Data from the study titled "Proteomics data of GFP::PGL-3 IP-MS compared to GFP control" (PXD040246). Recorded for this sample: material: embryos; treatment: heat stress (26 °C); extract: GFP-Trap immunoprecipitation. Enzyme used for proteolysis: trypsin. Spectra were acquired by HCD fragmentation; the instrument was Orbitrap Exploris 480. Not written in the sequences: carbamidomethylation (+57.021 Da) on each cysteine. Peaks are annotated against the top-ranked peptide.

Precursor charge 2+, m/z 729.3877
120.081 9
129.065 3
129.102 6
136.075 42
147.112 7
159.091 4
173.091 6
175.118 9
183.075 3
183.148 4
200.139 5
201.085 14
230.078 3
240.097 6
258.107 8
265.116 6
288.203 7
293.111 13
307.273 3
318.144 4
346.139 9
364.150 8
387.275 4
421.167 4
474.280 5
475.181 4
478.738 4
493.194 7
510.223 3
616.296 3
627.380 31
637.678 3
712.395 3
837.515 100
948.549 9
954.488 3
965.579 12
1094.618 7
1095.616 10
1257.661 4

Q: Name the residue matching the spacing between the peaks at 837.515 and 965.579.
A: Gap of 128.064 observed, consistent with residue mass 128.059 for glutamine (Q).

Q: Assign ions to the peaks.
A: y1 +R (175.12) | y2 +L (288.20) | y5 +PLE (627.38) | y7 +PI (837.52) | y8 +Q (965.58) | y9 +E (1094.62) | y10 +Y (1257.66) | b2 +EA (201.09) | b3 +Y (364.15) | b4 +E (493.19) | y8-NH3 (948.55) | y8-H2O^2 (474.28) | b2-H2O (183.08) | b3-H2O (346.14) | b4-H2O (475.18) | a2 (173.09) | int EQ-H2O (240.10) | int EQ (258.11) | int YE-CO (265.12) | int YE (293.11) | int YEQ (421.17) | immonium Y (136.08)

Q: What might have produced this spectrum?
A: EAYEQPIPLELR
Probability: 0.99

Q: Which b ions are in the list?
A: b2, b3 and b4.

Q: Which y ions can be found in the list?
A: y1, y2, y5, y7, y8, y9 and y10.

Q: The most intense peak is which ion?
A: The signal at m/z 837.515 corresponds to y7, namely the last 7 residues (PIPLELR), charge 1+.

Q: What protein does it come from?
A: JmjC domain-containing protein (utx-1, A0A131MBT2), residues 462 to 473.